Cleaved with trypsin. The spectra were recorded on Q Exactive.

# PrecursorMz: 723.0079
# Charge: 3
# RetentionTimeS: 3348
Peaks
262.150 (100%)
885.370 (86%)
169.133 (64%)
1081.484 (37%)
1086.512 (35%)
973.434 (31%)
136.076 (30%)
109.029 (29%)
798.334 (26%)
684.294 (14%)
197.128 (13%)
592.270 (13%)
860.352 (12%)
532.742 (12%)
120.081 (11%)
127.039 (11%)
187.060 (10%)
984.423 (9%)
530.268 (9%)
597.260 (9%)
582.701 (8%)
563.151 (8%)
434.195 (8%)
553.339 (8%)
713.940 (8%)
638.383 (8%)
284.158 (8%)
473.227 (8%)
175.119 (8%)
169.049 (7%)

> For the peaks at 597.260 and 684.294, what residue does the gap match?
The step is 87.034; serine (S) has residue mass 87.032 and matches it.

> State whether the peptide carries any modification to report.
No, nothing to report.

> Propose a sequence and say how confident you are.
YAFPHDELLPVSNSYGDSR
Probability: 99%
Not ruled out: n/a

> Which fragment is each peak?
175.119 y1; 262.150 y2; 434.195 y4; 597.260 y5; 684.294 y6; 798.334 y7; 885.370 y8; 984.423 y9; 1081.484 y10; 860.352 b7; 973.434 b8; 1086.512 b9; 532.742 y10-NH3++; 169.133 internal PV-CO; 197.128 internal PV; 284.158 internal PVS; 592.270 internal PHDEL; 120.081 imm F; 136.076 imm Y

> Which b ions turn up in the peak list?
b7, b8 and b9.

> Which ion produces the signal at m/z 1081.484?
Assignment for m/z 1081.484: y10, i.e. the last 10 residues (PVSNSYGDSR), charge 1+.

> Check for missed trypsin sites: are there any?
No missed sites.

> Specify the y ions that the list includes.
y1, y2, y4, y5, y6, y7, y8, y9 and y10.